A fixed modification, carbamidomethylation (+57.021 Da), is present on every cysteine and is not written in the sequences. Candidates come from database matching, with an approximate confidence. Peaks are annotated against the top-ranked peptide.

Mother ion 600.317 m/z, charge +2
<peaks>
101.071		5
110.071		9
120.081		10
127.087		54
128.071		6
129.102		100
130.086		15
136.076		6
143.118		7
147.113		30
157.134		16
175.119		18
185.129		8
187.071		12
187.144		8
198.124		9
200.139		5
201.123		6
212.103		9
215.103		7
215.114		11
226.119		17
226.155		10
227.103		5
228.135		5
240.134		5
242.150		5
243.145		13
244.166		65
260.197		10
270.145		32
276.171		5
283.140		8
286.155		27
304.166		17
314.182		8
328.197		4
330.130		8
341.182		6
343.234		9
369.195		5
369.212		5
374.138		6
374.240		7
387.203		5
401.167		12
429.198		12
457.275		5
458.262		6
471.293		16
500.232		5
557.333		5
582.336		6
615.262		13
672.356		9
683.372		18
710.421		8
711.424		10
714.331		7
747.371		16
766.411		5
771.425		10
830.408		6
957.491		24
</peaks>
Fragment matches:
* 147.11 = y1 +K
* 244.17 = y2 +P
* 343.23 = y3 +V
* 458.26 = y4 +D
* 557.33 = y5 +V
* 672.36 = y6 +D
* 771.43 = y7 +V
* 957.49 = y9 +GE
* 243.15 = b2 +[Carbamyl]-AK
* 129.10 = y1-H2O
* 130.09 = y1-NH3
* 226.16 = y2-H2O
* 226.12 = b2-NH3
* 283.14 = b3-NH3
* 330.13 = int. DVD
* 401.17 = int. GEVD
* 429.20 = int. VDVD
Likeliest peptide: [Carbamyl]-AKGEVDVDVPK (very high, 99%)
Calculated monoisotopic mass: 1198.6194 Da
Backbone bonds with an ion: 8 of 10
Source protein: Neuroblast differentiation-associated protein AHNAK (AHNAK, Q09666)
Protein positions: 2400-2410
Taxon: Homo sapiens
Order not fixed by the main ion series: A1-K2, G3-E4

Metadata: This one is from Homo sapiens. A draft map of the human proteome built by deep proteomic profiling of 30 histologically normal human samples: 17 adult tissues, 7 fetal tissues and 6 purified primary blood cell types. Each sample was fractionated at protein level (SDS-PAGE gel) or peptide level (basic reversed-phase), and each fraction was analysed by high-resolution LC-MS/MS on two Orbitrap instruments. Sample details: clinical group: histologically normal; time: adult; material: CD4+ T cells; extract: SDS-PAGE gel protein fractionation; method: gel fractionation, LTQ Orbitrap Velos; fraction: 41. The enzyme used for digestion was trypsin. Frag. method: HCD.